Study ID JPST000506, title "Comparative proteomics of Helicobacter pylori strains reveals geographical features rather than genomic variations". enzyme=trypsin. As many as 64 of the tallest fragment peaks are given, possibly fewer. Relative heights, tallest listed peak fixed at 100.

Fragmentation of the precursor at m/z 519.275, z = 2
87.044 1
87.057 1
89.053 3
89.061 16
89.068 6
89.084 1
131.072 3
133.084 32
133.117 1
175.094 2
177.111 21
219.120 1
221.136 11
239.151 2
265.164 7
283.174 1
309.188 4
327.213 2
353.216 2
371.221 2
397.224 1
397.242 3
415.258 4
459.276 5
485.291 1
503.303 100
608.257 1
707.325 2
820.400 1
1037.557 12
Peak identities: 87.06 a2 | 608.26 b6 | 707.33 b7 | 820.40 b8
Peptide call: GGNH(cam)QGVLAK
Probability correct: 25%
Other candidates: (cam)-GGNHQGVLAK, probability 10%
The peaks do not settle the modification site.